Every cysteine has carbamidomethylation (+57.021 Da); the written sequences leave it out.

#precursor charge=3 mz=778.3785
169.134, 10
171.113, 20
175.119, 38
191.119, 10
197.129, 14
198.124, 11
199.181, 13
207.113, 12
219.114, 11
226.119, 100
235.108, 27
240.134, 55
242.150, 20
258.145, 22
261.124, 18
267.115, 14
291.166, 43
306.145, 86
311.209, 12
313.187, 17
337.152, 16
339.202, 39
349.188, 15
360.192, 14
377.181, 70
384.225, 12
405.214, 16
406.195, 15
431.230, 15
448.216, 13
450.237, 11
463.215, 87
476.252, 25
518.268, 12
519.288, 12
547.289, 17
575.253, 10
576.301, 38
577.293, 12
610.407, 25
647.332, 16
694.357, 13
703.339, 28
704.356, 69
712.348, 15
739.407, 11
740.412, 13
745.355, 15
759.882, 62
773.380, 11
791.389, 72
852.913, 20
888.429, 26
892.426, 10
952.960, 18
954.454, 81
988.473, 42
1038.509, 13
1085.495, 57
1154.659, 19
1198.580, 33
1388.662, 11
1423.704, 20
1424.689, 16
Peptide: AAYAVAFSEPQIMYSGAIGDGSK
Confidence: confident
Molecular formula: C104H157N25O34S; Monoisotopic mass: 2332.1045 Da; Share of listed intensity explained: 63%; Backbone bonds with an ion: 16 of 22; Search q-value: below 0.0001; Organism: Streptomyces peucetius; Observed mass: 2332.114 Da
Matched peaks: internal PQ = 226.119 | y(5) = 463.215 | b(3) = 306.145 | y(10) = 954.454 | y(9) = 791.389 | b(4) = 377.181 | y(8) = 704.356 | y(11) = 1085.495 | y(3) = 291.166 | internal PQI = 339.202 | y(6) = 576.301 | y(12) = 1198.580 | y(14)-H2O²⁺ = 703.339 | internal AY = 235.108 | b(5) = 476.252 | internal AV = 171.113 | internal QI = 242.150 | y(14) = 1423.704 | b(6) = 547.289 | y(7) = 647.332 | internal AYAV = 405.214 | a(4) = 349.188 | y(4) = 406.195 | y(14)²⁺ = 712.348 | b(7) = 694.357 | internal AY-CO = 207.113 | internal PQ-CO = 198.124 | internal AF = 219.114 | y(9)-H2O = 773.380 | b(9)-H2O = 892.426 | internal AF-CO = 191.119

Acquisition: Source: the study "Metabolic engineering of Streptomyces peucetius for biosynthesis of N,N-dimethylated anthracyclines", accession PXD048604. Sampled organism(s): Streptomyces peucetius subsp. caesius. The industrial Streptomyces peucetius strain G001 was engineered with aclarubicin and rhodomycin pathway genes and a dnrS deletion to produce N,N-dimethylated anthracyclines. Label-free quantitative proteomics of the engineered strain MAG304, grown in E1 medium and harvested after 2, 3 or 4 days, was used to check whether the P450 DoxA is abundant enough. The digesting enzyme was trypsin. MS/MS on Q Exactive HF, fragmentation by HCD.